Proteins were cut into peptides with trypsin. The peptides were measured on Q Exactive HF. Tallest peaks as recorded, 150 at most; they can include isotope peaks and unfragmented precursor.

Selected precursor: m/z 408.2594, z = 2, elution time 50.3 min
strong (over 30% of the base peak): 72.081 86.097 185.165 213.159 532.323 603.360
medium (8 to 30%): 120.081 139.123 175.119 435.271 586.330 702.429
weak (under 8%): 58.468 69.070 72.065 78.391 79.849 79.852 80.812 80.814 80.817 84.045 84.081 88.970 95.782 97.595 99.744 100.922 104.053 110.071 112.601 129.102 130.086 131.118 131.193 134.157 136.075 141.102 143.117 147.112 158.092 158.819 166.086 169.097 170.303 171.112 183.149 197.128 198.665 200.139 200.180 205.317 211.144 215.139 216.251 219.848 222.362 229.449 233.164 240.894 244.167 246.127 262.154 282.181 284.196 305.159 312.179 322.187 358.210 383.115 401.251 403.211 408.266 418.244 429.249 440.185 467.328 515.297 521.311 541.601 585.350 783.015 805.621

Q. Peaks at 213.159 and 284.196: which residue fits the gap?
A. Delta = 71.037; match: alanine (A) (residue mass 71.037).

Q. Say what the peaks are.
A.
175.119 y(1) +R
322.187 y(2) +F
435.271 y(3) +L
532.323 y(4) +P
603.360 y(5) +A
702.429 y(6) +V
213.159 b(2) +LV
284.196 b(3) +A
158.092 y(1)-NH3
305.159 y(2)-NH3
418.244 y(3)-NH3
515.297 y(4)-NH3
586.330 y(5)-NH3
185.165 a(2)
141.102 internal AP-CO
143.117 internal VA-CO
169.097 internal AP
171.112 internal VA
183.149 internal PL-CO
211.144 internal PL
282.181 internal APL
358.210 internal PLF
429.249 internal APLF
72.081 imm. V
86.097 imm. L/I
120.081 imm. F

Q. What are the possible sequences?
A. LVAPLFR, confident

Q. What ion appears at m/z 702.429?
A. You are looking at y(6) at m/z 702.429, which corresponds to the last 6 residues (VAPLFR), charge 1+.

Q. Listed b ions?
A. b2 and b3.

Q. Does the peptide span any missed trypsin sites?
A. The peptide contains none.

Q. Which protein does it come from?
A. Hepatopoietin-A (A0A3Q0KP79), residues 493 to 499.